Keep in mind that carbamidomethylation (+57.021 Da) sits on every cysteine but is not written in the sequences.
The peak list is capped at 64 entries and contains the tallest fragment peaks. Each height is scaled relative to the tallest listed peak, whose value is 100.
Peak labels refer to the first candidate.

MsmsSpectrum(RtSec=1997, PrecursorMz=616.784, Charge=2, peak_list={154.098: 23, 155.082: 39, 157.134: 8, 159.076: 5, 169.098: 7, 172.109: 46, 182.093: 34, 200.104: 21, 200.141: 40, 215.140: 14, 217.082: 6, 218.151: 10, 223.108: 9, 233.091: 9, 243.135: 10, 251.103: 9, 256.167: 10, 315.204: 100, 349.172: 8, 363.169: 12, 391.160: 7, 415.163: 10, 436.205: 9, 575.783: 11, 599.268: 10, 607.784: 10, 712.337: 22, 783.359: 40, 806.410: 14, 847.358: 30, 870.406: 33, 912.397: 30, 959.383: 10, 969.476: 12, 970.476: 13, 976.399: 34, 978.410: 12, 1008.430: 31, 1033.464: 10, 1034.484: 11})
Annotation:
ion	m/z
internal SA	159.076
internal PA	169.098
a2	172.109
b2-H2O	182.093
b2	200.104
y2-H2O	200.141
y2	218.151
internal YS-CO	223.108
internal YS-H2O	233.091
internal YS	251.103
y3	315.204
b3	363.169
precursor-H2O^2+	607.784
y6	712.337
y8-CH4SO	806.410
y8	870.406
y9-CH4SO	969.476
y9-CH4SO 13C	970.476
y9	1033.464
Proposed sequence: QAYSASYM[Oxidation]PAK (99%)
Modified residues: oxidation on M8
Calculated mass: 1231.5543 Da
Intensity explained: 54%
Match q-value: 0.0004
Neutral mass: 1231.553 Da
Order not shown by the fragments: Q1-A2, S4-A5, S6-M8, A10-K11
Probably mixed in: AAIETM[Oxidation]YSSDK, charge 2, m/z 616.28; its peaks: b3 256.167, y3 349.172, y4 436.205, y5 599.268, y7 847.358, y8 976.399

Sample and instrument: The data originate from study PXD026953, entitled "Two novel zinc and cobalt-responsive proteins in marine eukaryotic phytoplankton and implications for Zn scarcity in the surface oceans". The study asks how marine diatoms respond at the proteome level to scarce zinc and cobalt, and identifies two Zn/Co responsive proteins (ZCRP-A and ZCRP-B). In this dataset, Thalassiosira pseudonana cultures grown with added zinc (no cobalt) or with a range of added cobalt (no zinc) were analysed by label-free global proteomics. Sample details: organism: Thalassiosira pseudonana; strain: CCMP1335; material: whole cells; treatment: cobalt added (no zinc); time: log phase; medium: EDTA-buffered trace metal seawater medium. Enzyme used for proteolysis: trypsin. Analysis was carried out on Q Exactive.